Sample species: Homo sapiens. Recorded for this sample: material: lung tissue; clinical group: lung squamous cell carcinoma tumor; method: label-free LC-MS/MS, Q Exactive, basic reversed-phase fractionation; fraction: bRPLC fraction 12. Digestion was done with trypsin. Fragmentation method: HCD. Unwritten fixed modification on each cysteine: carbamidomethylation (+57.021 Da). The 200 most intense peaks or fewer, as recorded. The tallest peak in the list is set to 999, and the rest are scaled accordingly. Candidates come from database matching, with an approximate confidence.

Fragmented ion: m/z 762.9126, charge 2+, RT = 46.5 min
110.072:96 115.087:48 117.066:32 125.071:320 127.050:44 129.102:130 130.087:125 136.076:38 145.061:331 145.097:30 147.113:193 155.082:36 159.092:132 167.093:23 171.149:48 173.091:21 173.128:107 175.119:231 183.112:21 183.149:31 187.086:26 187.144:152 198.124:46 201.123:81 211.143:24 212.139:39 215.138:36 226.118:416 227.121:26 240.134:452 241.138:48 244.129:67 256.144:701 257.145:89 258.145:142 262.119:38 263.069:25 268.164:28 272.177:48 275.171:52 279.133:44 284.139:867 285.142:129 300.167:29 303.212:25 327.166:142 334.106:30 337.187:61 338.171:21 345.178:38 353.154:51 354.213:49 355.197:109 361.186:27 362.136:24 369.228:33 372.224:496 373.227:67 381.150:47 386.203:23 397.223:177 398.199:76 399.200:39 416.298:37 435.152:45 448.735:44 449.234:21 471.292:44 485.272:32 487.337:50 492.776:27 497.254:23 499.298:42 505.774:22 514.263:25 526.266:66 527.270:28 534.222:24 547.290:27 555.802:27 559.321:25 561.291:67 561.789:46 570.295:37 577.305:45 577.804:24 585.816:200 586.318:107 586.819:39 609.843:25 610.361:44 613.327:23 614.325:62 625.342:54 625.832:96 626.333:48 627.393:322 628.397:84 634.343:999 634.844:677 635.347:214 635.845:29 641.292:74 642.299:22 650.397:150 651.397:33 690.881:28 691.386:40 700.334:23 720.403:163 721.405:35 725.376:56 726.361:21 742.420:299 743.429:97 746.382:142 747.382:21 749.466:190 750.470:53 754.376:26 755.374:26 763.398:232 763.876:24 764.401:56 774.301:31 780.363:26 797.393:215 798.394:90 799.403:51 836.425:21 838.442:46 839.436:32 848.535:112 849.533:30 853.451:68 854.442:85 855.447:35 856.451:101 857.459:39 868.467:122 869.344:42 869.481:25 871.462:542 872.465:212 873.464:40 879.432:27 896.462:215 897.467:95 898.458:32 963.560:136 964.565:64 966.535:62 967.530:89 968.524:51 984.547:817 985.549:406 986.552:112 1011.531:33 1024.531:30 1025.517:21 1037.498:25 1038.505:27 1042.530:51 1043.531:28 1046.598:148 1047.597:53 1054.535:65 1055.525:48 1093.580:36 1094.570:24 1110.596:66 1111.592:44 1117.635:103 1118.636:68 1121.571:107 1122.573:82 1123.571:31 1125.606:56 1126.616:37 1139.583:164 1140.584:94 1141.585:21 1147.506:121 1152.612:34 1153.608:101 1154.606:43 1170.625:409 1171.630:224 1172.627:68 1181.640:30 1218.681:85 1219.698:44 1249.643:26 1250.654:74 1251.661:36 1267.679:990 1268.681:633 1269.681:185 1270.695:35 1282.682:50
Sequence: (+43.01)-TIPWLEDRVPQK
Conf.: high
Alternatives: -
Modifications: carbamylation on the N-terminus; Chemical formula: C69H109N19O20; Calculated mass: 1523.8096 Da; Error: +0.7 ppm; Share of listed intensity explained: 67%; Bonds covered: 11 of 11; Species: Homo sapiens
Explained peaks:
117.066  a1
129.102  y1-H2O
130.087  y1-NH3
145.061  b1
147.113  y1
159.092  imm W
183.149  IP-CO internal
198.124  PQ-CO internal
211.143  IP internal
226.118  PQ internal
227.121  PQ internal 13C
240.134  b2-H2O
241.138  b2-H2O 13C
256.144  PW-CO internal
257.145  PW-CO internal 13C
258.145  b2
275.171  y2
284.139  PW internal
285.142  PW internal 13C
337.187  b3-H2O
354.213  y3-H2O
355.197  b3
372.224  y3
373.227  y3 13C
397.223  IPW internal
471.292  y4
492.776  y8^2+
514.263  LEDR internal
526.266  PWLE internal
527.270  PWLE internal 13C
577.305  b9^2+
577.804  b9^2+ 13C
585.816  y9^2+
586.318  y9^2+ 13C
586.819  y9^2+ 13C2
610.361  y5-NH3
625.342  y10-H2O^2+
625.832  b10^2+
626.333  b10^2+ 13C
627.393  y5
628.397  y5 13C
634.343  y10^2+
634.844  y10^2+ 13C
635.347  y10^2+ 13C2
635.845  y10^2+ 13C3
641.292  PWLED internal
642.299  PWLED internal 13C
690.881  y11^2+
691.386  y11^2+ 13C
742.420  y6
743.429  y6 13C
797.393  PWLEDR internal
798.394  PWLEDR internal 13C
799.403  PWLEDR internal 13C2
853.451  y7-H2O
854.442  y7-NH3
855.447  y7-NH3 13C
871.462  y7
872.465  y7 13C
873.464  y7 13C2
966.535  y8-H2O
984.547  y8
985.549  y8 13C
986.552  y8 13C2
1037.498  b8-NH3
1038.505  b8-NH3 13C
1054.535  b8
1125.606  a9
1126.616  a9 13C
1152.612  y9-H2O
1153.608  b9
1154.606  b9 13C
1170.625  y9
1171.630  y9 13C
1172.627  y9 13C2
1250.654  b10
1251.661  b10 13C
1267.679  y10
1268.681  y10 13C
1269.681  y10 13C2
1270.695  y10 13C3